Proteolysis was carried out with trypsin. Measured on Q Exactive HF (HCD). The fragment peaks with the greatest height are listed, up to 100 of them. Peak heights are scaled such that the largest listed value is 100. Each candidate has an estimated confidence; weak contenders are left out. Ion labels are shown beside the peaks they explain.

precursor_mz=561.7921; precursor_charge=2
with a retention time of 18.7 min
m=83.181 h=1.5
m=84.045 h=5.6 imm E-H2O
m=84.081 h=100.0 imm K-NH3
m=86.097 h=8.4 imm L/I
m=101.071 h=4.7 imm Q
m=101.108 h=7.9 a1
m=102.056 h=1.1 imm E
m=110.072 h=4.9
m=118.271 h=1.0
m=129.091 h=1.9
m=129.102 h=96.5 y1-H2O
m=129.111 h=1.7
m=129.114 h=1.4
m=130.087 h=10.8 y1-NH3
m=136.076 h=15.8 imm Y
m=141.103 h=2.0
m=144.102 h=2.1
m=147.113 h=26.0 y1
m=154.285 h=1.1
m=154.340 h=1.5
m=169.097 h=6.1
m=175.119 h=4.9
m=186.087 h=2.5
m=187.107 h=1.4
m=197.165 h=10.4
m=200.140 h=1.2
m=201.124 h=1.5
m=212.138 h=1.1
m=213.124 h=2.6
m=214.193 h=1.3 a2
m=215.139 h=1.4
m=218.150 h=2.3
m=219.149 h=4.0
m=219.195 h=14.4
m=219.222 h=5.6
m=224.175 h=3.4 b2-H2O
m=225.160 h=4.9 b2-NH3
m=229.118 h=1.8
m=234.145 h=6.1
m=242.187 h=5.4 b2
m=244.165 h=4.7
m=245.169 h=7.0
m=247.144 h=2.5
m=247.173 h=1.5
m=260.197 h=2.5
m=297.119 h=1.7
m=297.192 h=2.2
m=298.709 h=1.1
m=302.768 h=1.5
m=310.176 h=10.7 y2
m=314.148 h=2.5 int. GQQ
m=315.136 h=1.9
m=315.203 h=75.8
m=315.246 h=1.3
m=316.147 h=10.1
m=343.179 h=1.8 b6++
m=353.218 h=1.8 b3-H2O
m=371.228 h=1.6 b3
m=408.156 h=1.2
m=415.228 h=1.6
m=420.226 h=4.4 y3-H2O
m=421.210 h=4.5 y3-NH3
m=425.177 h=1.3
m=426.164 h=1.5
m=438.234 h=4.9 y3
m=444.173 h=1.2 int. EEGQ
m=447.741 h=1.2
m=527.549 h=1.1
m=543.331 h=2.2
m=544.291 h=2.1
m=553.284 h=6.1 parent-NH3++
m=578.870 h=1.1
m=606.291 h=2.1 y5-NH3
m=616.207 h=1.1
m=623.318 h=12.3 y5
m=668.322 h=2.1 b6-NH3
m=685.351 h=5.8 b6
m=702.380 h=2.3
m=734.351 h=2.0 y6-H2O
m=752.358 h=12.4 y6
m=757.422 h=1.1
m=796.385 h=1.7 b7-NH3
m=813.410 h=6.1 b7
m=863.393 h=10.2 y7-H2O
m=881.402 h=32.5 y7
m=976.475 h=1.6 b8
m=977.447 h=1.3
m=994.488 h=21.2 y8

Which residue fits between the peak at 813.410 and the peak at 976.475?
Taking the difference yields 163.065, in agreement with tyrosine (Y), residue mass 163.063.

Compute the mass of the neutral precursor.
The calculation (m/z − 1.00728) × 2 returns 1121.570 Da.

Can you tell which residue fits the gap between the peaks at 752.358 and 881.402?
The peaks are 129.044 apart, matching glutamate (E) with residue mass 129.043.

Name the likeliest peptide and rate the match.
{"KLEEGQQYK": "99%"}

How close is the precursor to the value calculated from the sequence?
Taking 561.7931 as the calculated m/z, the error equals -1.8 ppm.

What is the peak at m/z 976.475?
It is b8 at m/z 976.475: the first 8 residues (KLEEGQQY), charge 1+.